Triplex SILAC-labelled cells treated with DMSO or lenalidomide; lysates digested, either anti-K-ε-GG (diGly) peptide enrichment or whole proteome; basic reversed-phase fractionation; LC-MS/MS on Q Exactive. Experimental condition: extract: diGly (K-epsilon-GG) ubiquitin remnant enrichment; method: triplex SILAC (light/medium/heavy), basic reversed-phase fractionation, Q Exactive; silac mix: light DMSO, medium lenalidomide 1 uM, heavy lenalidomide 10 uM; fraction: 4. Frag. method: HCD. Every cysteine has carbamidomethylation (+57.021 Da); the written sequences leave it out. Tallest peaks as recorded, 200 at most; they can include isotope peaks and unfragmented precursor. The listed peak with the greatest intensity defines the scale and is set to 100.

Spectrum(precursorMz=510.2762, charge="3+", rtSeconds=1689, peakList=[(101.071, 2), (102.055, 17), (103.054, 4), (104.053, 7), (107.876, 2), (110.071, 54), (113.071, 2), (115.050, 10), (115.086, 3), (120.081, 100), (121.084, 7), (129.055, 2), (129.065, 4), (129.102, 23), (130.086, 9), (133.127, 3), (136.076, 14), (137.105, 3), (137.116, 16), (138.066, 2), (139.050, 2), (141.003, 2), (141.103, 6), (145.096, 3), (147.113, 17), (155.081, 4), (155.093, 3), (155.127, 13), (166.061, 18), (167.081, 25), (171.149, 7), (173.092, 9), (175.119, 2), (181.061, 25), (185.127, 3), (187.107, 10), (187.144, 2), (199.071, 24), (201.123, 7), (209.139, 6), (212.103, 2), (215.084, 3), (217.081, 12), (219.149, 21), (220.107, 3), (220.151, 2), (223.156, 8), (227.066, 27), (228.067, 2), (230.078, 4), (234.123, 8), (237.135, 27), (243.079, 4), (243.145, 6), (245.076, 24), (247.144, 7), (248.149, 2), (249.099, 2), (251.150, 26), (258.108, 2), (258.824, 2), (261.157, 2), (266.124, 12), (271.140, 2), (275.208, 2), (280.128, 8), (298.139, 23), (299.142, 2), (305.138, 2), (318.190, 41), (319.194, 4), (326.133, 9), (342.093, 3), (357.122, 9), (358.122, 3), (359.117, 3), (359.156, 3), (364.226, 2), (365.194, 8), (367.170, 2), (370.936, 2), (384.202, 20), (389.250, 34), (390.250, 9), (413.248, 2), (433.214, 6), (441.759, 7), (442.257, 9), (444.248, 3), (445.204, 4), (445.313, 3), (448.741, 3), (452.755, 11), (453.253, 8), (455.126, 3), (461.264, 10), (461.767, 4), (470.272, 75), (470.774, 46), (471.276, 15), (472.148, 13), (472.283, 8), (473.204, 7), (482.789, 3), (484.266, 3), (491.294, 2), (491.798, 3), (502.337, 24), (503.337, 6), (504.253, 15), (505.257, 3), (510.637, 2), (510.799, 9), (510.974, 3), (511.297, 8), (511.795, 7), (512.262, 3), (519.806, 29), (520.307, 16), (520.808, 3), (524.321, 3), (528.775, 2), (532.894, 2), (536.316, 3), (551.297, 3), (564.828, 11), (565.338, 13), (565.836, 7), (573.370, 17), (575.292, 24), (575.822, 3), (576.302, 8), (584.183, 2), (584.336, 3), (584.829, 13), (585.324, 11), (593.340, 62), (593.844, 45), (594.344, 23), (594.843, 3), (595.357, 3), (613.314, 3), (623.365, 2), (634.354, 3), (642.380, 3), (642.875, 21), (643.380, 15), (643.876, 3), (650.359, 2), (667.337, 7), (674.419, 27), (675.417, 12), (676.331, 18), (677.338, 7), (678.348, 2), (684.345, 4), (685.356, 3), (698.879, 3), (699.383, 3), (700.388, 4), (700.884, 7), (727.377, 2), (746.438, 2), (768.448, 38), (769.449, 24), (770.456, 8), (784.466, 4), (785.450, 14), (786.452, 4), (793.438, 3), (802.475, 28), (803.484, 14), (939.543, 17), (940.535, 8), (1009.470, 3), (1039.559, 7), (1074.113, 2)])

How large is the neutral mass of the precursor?
The calculation (m/z − 1.00728) × 3 returns 1527.807 Da.

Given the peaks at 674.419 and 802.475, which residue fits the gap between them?
A difference of 128.056 is observed; it matches glutamine (Q), residue mass 128.059.

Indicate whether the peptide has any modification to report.
Modifications to report: none.

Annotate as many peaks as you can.
y2 (261.157), y3 (389.250), y4 (502.337), y5 (573.370), y6 (674.419), y7 (802.475), y8 (939.543), y8 2+ (470.272), y9 2+ (519.806), y10 2+ (593.340), y11 2+ (642.875), y12 2+ (700.388), b2 (245.076), b12 2+ (698.879), y1-H2O (115.050), y2-H2O (243.145), y7-H2O (784.466), y7-NH3 (785.450), y8-H2O 2+ (461.264), y10-H2O 2+ (584.336), y10-NH3 2+ (584.829), y11-NH3 2+ (634.354), b2-H2O (227.066), b3-H2O (326.133), b4-H2O (473.204), b9-H2O (1009.470), a1 (102.055), a2 (217.081), TA-CO internal (145.096), TA-H2O internal (155.081), TA internal (173.092), AI internal (185.127), VH-CO internal (209.139), VF-CO internal (219.149), VH internal (237.135), VF internal (247.144), HQ internal (266.124), VHQ internal (365.194), HQT internal (367.170), FVH internal (384.202), FVHQ internal (512.262), imm(Q) (101.071), imm(H) (110.071), imm(F) (120.081), imm(F) M+1 (121.084), VF-CO internal M+1 (220.151), b2-H2O M+1 (228.067), VF internal M+1 (248.149), y3 M+1 (390.250), y8-H2O 2+ M+1 (461.767), y8 2+ M+1 (470.774), y8 2+ M+2 (471.276), y4 M+1 (503.337), y9 2+ M+1 (520.307), y9 2+ M+2 (520.808), y10 2+ M+1 (593.844), y10 2+ M+2 (594.344), y10 2+ M+3 (594.843), y11 2+ M+1 (643.380), y11 2+ M+2 (643.876), y6 M+1 (675.417), b12 2+ M+1 (699.383), y7-NH3 M+1 (786.452), y7 M+1 (803.484)

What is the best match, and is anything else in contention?
EDVFVHQTAIKKN (confident, 99%)